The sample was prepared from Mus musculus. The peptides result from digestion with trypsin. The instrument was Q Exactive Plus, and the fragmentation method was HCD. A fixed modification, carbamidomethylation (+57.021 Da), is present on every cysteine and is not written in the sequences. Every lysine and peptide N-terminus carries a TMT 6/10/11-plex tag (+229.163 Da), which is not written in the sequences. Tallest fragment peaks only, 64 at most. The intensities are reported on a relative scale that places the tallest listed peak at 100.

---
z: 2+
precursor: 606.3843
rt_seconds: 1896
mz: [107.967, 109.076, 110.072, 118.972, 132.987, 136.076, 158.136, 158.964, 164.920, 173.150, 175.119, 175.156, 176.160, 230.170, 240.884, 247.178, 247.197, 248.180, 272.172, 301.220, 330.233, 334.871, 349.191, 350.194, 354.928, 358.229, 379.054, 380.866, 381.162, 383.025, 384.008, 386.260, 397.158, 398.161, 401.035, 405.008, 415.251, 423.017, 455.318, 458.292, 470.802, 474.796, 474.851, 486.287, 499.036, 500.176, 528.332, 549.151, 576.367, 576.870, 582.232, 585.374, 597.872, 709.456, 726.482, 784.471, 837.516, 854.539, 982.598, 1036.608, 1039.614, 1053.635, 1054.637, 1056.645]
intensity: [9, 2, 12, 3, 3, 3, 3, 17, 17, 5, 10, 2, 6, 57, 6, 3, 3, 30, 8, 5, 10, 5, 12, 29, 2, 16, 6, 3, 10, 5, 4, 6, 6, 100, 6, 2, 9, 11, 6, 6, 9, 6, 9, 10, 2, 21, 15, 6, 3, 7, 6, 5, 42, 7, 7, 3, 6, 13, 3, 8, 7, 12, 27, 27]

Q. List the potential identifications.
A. QGAPKPR
ID confidence: strong

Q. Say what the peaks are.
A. {"y1+": 175.119, "cleaved tag": 230.170, "y2+": 272.172, "a1+": 330.233, "b1+": 358.229, "b2+": 415.251, "a3+": 458.292, "b5++": 470.802, "b3+": 486.287, "parent-NH3++": 597.872, "y4-NH3+": 709.456, "y4+": 726.482, "y6-NH3+": 837.516, "y6+": 854.539}

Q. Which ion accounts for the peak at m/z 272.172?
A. m/z 272.172 is due to y2+, that is, the last 2 residues (PR), charge 1+.

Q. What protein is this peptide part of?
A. Pre-mRNA-splicing factor SYF1 (Xab2, Q9DCD2), residues 46 to 52.